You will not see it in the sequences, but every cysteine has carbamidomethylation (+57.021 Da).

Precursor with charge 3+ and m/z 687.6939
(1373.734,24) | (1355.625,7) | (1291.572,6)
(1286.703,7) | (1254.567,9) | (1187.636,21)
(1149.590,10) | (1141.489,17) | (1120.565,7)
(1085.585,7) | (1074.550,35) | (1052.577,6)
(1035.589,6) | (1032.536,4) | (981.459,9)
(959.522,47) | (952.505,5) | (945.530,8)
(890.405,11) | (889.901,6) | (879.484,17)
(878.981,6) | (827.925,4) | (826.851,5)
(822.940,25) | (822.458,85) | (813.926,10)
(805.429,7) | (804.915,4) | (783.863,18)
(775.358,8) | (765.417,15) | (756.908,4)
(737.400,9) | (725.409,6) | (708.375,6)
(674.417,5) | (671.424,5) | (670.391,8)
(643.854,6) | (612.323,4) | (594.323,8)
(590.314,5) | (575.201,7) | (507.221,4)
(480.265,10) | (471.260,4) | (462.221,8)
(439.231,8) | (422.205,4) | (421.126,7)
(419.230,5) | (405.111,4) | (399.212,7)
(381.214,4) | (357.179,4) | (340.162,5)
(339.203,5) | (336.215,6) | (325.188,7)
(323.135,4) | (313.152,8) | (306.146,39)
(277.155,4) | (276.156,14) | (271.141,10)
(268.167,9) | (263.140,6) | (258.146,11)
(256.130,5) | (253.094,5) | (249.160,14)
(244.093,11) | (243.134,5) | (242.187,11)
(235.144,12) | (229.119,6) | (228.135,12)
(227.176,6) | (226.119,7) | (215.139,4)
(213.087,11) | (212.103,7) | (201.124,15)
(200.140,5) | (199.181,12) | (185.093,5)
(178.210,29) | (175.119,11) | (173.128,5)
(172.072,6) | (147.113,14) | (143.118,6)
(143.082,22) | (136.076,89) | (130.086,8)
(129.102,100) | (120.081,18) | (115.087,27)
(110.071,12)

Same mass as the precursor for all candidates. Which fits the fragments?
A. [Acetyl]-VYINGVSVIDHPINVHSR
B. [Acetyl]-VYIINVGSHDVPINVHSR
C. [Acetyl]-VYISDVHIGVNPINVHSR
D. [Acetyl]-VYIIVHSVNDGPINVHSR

Candidate A: [Acetyl]-VYINGVSVIDHPINVHSR. Count the b and y ions that match: 15 for A, 6 for B, 7 for C and 7 for D.

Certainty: probable, 90%
Identified fragments: y1 at 175.119 | y3 at 399.212 | y5 at 612.323 | y6 at 725.409 | y7 at 822.458 | y8 at 959.522 | y8^2 at 480.265 | y9 at 1074.550 | y10 at 1187.636 | y10^2 at 594.323 | y11 at 1286.703 | y11^2 at 643.854 | y12 at 1373.734 | y14^2 at 765.417 | y16^2 at 878.981 | y7-17 at 805.429 | y8-18^2 at 471.260 | y14-17^2 at 756.908 | y15-17^2 at 813.926 | b15-18^2 at 822.940 | a2 at 277.155 | internal-NGV at 271.141 | internal-PIN at 325.188 | H immonium at 110.071 | Y immonium at 136.076